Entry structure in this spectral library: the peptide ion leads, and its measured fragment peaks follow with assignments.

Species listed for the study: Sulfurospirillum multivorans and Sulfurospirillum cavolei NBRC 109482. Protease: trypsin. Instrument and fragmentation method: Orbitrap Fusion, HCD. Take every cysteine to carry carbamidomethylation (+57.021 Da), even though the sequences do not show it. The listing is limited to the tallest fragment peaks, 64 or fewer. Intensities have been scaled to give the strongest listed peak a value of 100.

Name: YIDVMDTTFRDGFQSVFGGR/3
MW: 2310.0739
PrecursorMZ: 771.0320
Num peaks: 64
110.071 2
113.108 2
113.164 2
120.081 6 imm. F
129.102 5
130.086 1
136.076 53 imm. Y
147.113 3
158.092 1 y1-NH3
159.092 2
173.128 3
173.451 6
173.456 2
175.119 4 y1
183.149 1
187.108 4 int. SV
187.144 1
199.181 3
201.123 2 int. ID-CO
211.144 2
215.103 3 int. DV
215.139 2
227.175 2
229.118 2 int. ID
242.150 2
243.134 1
249.160 63 a2
272.135 2 y3-NH3
277.155 15 b2
289.162 2 y3
298.212 2
355.234 2
369.249 4
392.182 26 b3
419.204 2 y4-NH3
436.230 5 y4
463.255 5 a4
491.251 3 b4
535.299 2 y5
613.308 2 y11²⁺
622.331 5 y6
685.399 1
686.842 3 y12²⁺
737.366 5 y13²⁺
750.390 2 y7
778.885 2 y14-H2O²⁺
787.890 28 y14²⁺
836.894 2 y15-NH3²⁺
845.403 27 y15²⁺
901.919 2 y16-H2O²⁺
902.416 3 y16-NH3²⁺
910.924 47 y16²⁺
951.456 1 y17-H2O²⁺
954.480 7 y9
960.458 27 y17²⁺
966.434 1
995.958 1
1008.965 5 y18-H2O²⁺
1009.464 8 y18-NH3²⁺
1017.971 100 y18²⁺
1069.508 2 y10
1073.567 8
1074.512 8 y19²⁺
1081.462 3
Confidence in the match: firm

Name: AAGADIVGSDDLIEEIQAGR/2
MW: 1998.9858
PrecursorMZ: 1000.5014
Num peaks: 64
143.082 7 b2
155.854 3
175.119 4 y1
200.103 16 b3
201.124 4 int. DI-CO
226.119 3
229.119 4 int. DI
232.141 10 y2
243.145 8 a4
244.093 15 int. GAD
271.140 10 b4
297.120 3
300.156 4 int. ADI
303.178 14 y3
315.130 22 int. AGAD
328.187 3 int. DIV
329.182 6
339.203 4
340.162 10
341.146 4
357.177 8 int. GADI
358.171 2 a5
368.157 26 b5-H2O
372.224 4
382.209 3
383.193 4
386.167 48 b5
399.224 2 int. ADIV
400.219 7
410.204 3
428.215 14
428.250 3
431.237 22 y4
440.215 6
453.246 6
454.230 12
456.246 5
467.226 4
471.257 27 a6
481.241 10 b6-H2O
482.262 2
485.236 12
499.252 37 b6
499.288 3
527.283 11
544.321 16 y5
553.299 6
570.326 9 a7
580.310 5 b7-H2O
598.321 14 b7
655.343 3 b8
673.364 16 y6
802.407 31 y7
915.491 18 y8
1028.576 14 y9
1143.602 13 y10
1258.630 14 y11
1345.662 20 y12
1384.673 5 y13-H2O
1402.682 100 y13
1483.742 2 y14-H2O
1501.751 49 y14
1614.836 6 y15
1729.862 3 y16
Confidence in the match: firm

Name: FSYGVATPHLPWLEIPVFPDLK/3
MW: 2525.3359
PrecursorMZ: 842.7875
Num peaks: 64
120.081 51 imm. F
129.102 9 y1-H2O
136.076 50 imm. Y
147.113 6 y1
162.091 5
169.134 6 int. PV-CO
173.454 11
197.128 9 int. PV
199.180 5
207.113 20 a2
209.103 4
213.087 5 int. PD
215.139 4 int. LE-CO
221.092 5 int. YG
223.108 5
235.108 16 b2
235.119 21 int. PH
243.134 5 int. LE
251.150 5 int. HL
260.197 22 y2
284.139 5 int. PW
308.124 7 int. SYG
326.171 5 int. PDL
344.197 5 int. PVF
348.203 9 int. PHL
360.155 4 int. FPD
380.160 9 b3-H2O
389.182 4
407.206 4 int. ATPH
408.237 11 y7²⁺
455.192 9 b4
472.277 43 y4
492.293 4
502.278 7
520.288 12
526.266 17 a5
554.261 4 b5
556.277 9 int. PVFPD
619.345 21 y5
639.351 7 int. PWLEI
669.361 6 int. PVFPDL
670.414 5
676.378 8
718.414 5 y6
741.452 4
811.351 5
815.467 100 y7
839.442 6
873.462 5
901.007 9 y15²⁺
928.551 10 y8
974.509 4
986.545 4
987.551 6
989.568 4
1045.548 11 a10
1057.592 9 y9
1065.094 10 y19²⁺
1073.541 8 b10
1146.625 5 y20²⁺
1170.677 5 y10
1201.634 4
1453.810 28 y12
1598.801 5 b14
Confidence in the match: firm

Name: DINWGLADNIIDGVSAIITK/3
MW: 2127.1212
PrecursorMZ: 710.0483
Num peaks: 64
110.071 12
120.081 40
129.102 77 y1-H2O
130.086 15 y1-NH3
136.076 28
147.113 29 y1
159.076 9
159.092 11 imm. W
159.113 22
173.451 50
173.455 40
175.119 10
185.128 14
185.165 10
187.108 19
187.144 11
199.181 12
200.139 13
201.123 52 a2
215.139 16
228.134 9
229.118 35 b2
248.160 27 y2
270.144 12
288.119 11
343.161 32 b3
361.245 17 y3
395.229 14
430.193 8
474.329 10 y4
543.277 14
545.366 8 y5
592.312 9
628.330 18
632.398 48 y6
682.319 9 b6-NH3
701.267 8
741.414 11
759.398 25
770.385 11 b7
788.487 36 y8
826.898 16
831.389 8
854.498 9
856.442 8
858.469 20
867.398 9 b8-H2O
884.413 28
903.514 100 y9
910.926 10
913.962 10
919.928 18
961.432 20
970.452 14
970.954 24
999.455 13 b9
1013.969 25
1014.560 9
1016.599 47 y10
1073.513 13
1074.520 15
1112.536 12 b10
1113.539 18
1177.613 9
Confidence in the match: firm

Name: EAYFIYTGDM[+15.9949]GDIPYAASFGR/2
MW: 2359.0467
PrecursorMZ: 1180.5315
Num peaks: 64
120.081 14 imm. F
136.076 18 imm. Y
173.450 2
173.455 4
175.119 4 y1
201.087 10 b2
232.140 9 y2
233.165 4 int. FI-CO
235.108 2 int. AY
261.160 5 int. FI
283.144 5 int. YF-CO
311.139 9 int. YF
314.171 3
318.145 3
319.129 2
329.149 3
346.140 10 b3-H2O
364.150 36 b3
379.209 7 y3
382.176 7 int. AYF
424.223 5 int. YFI
432.213 4
461.240 5
465.214 6
466.241 24 y4
483.224 14 a4
493.208 12 b4-H2O
495.260 4 int. AYFI
511.219 25 b4
537.278 18 y5
553.266 2
578.300 2
579.280 3
593.187 6
596.308 9 a5
606.293 7 b5-H2O
608.316 15 y6
624.303 12 b5
629.261 2
674.283 3
706.271 2
756.252 5
759.372 3 a6
771.379 4 y7
787.367 3 b6
851.325 3
859.879 2 y16-H2O²⁺
868.432 100 y8
868.883 2 y16²⁺
869.337 5
981.516 21 y9
1044.545 3
1096.543 4 y10
1153.564 12 y11
1236.600 4 y12-CH4SO
1300.600 6 y12
1351.629 3 y13-CH4SO
1408.650 10 y14-CH4SO
1415.629 4 y13
1472.648 17 y14
1509.698 10 y15-CH4SO
1573.695 15 y15
1672.760 8 y16-CH4SO
1736.758 12 y16
Confidence in the match: firm